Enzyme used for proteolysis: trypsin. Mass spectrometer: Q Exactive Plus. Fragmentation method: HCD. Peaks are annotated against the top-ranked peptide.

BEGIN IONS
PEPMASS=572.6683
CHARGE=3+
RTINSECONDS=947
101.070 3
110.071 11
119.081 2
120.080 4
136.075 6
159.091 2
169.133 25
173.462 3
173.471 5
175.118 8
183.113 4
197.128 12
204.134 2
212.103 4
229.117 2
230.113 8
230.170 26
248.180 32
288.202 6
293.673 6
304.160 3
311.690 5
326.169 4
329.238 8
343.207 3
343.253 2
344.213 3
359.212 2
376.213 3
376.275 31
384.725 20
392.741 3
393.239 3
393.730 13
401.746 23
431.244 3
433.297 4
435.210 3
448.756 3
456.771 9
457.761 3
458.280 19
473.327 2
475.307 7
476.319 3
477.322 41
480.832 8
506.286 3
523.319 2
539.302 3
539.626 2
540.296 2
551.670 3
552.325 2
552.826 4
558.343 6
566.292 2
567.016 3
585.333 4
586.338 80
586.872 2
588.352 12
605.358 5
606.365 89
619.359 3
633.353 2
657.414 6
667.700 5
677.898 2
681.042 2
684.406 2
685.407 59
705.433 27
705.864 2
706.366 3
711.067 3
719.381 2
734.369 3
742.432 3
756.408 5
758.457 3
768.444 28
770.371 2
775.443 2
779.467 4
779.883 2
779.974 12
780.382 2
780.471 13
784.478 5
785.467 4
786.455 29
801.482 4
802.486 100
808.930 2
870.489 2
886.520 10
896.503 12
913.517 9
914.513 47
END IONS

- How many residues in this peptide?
  Number of residues: 11.

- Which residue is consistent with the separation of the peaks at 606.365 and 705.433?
  A difference of 99.068 is observed; it matches valine (V), residue mass 99.068.

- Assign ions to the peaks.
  {"y1 +K(+229.16)": 376.275, "y2 +T": 477.322, "y3 +E": 606.365, "y4 +V": 705.433, "y5 +P": 802.486, "y5^2": 401.746, "b1 +(+229.16)-V": 329.238, "b2 +E": 458.280, "b3 +Q": 586.338, "b4 +V": 685.407, "b5 +T": 786.455, "b6 +Q": 914.513, "y3-18": 588.352, "y4-18^2": 344.213, "y5-18": 784.478, "y5-18^2": 392.741, "y6-17": 913.517, "y6-18^2": 456.771, "b5-18": 768.444, "b6-18": 896.503, "a3": 558.343, "a4": 657.414, "a5": 758.457, "a6": 886.520, "internal PV-28": 169.133, "internal PV": 197.128, "internal TQ-18": 212.103, "internal VE": 229.117, "internal TQ": 230.113, "internal PVE": 326.169, "Imm-Q": 101.070, "cleaved tag": 230.170}

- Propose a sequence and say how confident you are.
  {"(+229.16)-VEQVTQPVETK(+229.16)": 0.99}

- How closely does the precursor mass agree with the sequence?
  Computed m/z 572.6696, giving -2.3 ppm error.

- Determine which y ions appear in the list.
  y1, y2, y3, y4 and y5.